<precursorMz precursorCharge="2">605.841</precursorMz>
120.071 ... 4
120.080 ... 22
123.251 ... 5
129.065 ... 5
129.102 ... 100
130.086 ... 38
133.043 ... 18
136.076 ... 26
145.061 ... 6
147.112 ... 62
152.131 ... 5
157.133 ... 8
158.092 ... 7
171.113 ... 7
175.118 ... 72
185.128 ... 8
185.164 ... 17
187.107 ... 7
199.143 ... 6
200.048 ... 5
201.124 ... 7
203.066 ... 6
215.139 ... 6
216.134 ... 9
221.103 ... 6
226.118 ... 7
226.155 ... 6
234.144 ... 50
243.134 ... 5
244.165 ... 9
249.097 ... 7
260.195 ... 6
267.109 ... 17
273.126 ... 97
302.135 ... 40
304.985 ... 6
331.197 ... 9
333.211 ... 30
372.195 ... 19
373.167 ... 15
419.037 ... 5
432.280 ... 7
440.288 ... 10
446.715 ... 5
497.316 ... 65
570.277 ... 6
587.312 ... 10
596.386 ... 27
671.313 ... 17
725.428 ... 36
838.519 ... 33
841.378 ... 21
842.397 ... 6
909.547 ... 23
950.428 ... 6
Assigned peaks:
* 158.09 = y1-NH3
* 175.12 = y1
* 203.07 = b2
* 302.14 = b3
* 373.17 = b4
* 497.32 = y4
* 596.39 = y5
* 725.43 = y6
* 838.52 = y7
* 909.55 = y8
ID: SDVALEVPPKR
Probability correct: 99%
Backbone bonds with an ion: 7 of 10
From protein: Lymphocyte-specific helicase (Hells, Q60848)
Protein's organism: Mus musculus
Residues the ladder does not order: S1-D2, P8-K10

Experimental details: Biological source: Mus musculus. Experimental condition: material: male germ cells; fraction: fraction 2. The protease used was trypsin. The fragmentation method was HCD, and the measurements were made on Q Exactive HF.